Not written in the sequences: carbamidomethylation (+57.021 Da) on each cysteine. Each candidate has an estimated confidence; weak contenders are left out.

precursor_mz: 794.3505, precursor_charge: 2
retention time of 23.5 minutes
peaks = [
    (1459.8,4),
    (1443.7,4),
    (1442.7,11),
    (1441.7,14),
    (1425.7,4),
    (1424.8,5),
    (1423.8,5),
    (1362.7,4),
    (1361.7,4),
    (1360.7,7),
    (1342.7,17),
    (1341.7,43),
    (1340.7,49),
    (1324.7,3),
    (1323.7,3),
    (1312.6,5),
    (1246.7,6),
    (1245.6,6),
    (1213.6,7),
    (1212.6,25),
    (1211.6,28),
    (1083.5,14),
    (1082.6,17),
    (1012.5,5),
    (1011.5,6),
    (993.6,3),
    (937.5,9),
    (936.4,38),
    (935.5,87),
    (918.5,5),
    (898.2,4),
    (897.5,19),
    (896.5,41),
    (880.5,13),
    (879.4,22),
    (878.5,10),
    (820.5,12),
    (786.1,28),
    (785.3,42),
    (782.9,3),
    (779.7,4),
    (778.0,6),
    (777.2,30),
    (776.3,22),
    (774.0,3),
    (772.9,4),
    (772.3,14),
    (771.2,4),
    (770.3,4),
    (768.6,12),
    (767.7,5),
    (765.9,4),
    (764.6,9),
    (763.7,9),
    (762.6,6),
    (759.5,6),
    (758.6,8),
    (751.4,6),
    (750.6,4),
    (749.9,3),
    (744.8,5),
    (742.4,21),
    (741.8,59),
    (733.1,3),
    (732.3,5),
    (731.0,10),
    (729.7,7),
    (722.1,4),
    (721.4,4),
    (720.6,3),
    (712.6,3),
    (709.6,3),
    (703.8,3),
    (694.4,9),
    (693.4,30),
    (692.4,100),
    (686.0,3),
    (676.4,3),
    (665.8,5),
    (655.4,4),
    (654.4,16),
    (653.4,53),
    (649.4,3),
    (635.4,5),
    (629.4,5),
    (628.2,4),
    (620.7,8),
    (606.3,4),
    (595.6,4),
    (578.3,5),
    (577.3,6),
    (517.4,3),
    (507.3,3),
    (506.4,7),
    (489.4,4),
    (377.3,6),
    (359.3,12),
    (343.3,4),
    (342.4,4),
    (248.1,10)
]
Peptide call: ARDSFDQDFEETK
Probability: 99%
Modified residues: none
Mass error: +1.0 ppm
From protein: Uncharacterized protein YfjA (yfjA, O31558)
Residues: 42-54
Taxon: Bacillus subtilis
Observed mass: 1586.686 Da
Assigned peaks: 692.4 b6, 935.5 b8, 653.4 y5, 1340.7 b11, 1341.7 b11 13C, 785.3 prec-H2O++, 896.5 y7, 936.4 b8 13C, 693.4 b6 13C, 1211.6 b10, 1212.6 b10 13C, 879.4 y7-NH3, 897.5 y7 13C, 1082.6 b9, 654.4 y5 13C, 1441.7 b12, 1083.5 b9 13C, 880.5 y7-NH3 13C, 768.6 y6, 820.5 b7, 359.3 y3-H2O, 1442.7 b12 13C, 248.1 y2, 878.5 y7-H2O, 1360.7 y11, 1245.6 y10, 1011.5 y8, 377.3 y3, 577.3 b5, 751.4 y6-NH3, 1246.7 y10 13C, 918.5 b8-NH3, 1312.6 a11, 635.4 y5-H2O, 343.3 b3, 1361.7 y11 13C, 489.4 y4-NH3, 993.6 y8-H2O

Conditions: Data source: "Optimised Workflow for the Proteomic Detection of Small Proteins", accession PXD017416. Sample organism: Bacillus subtilis subsp. subtilis str. 168. Sample conditions: strain: 168 trp+; material: cells (intracellular proteins); extract: Lys-C digest; method: LTQ Orbitrap Elite, CID. Precursor fragmentation: CID. Expect fragment mass errors of up to 0.5 m/z.